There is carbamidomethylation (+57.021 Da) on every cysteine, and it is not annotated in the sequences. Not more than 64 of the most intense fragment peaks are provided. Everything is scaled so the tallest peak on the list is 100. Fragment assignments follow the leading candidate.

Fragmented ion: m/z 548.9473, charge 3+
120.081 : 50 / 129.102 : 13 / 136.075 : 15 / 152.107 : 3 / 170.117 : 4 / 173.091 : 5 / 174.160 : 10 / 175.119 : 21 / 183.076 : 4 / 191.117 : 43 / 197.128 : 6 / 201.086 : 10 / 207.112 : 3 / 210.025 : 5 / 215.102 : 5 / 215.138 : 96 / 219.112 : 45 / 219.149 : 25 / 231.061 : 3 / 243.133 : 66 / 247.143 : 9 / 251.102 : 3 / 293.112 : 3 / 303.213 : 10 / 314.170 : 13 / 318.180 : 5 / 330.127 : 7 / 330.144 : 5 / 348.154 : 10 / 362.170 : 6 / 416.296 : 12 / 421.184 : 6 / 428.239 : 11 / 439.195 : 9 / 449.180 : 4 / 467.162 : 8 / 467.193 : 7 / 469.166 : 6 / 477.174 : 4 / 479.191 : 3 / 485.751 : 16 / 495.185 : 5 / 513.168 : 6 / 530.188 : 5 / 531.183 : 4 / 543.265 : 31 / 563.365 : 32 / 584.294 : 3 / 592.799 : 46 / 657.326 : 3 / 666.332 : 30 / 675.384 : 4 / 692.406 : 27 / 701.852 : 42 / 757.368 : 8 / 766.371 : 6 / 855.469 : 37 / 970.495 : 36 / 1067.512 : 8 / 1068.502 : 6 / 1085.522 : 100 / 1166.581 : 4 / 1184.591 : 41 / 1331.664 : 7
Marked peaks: 120.081 F immonium; 136.075 Y immonium; 173.091 int(EA-CO); 175.119 y1; 183.076 int(EA-H2O); 191.117 int(AF-CO); 201.086 int(EA); 215.102 int(VD); 215.138 a2; 219.112 int(AF); 219.149 int(FV-CO); 231.061 int(DD); 243.133 b2; 247.143 int(FV); 293.112 int(YE); 303.213 y2; 314.170 b3; 318.180 int(AFV); 330.127 int(VDD); 330.144 int(EAF-H2O); 348.154 int(EAF); 362.170 int(FVD); 416.296 y3; 428.239 y6++; 485.751 y7++; 543.265 y8++; 563.365 y4; 592.799 y9++; 657.326 b6-H2O; 666.332 y10++; 675.384 y5-NH3; 692.406 y5; 701.852 y11++; 757.368 y12-H2O++; 766.371 y12++; 855.469 y6; 970.495 y7; 1067.512 y8-H2O; 1068.502 y8-NH3; 1085.522 y8; 1166.581 y9-H2O; 1184.591 y9; 1331.664 y10
Possible peptides:
1. LEAFVDDYEFLKR - near certain
PTMs: none; Calculated monoisotopic mass: 1643.8195 Da; Precursor mass error: +0.3 ppm; Intensity explained: 89%; Backbone bonds with an ion: 12 of 12; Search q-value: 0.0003; Species: Candida albicans; Measured neutral mass: 1643.820 Da

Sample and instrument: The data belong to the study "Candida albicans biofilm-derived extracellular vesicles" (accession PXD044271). The biological source of the sample is Candida albicans. Proteins were proteolysed with trypsin. Run on Q Exactive HF.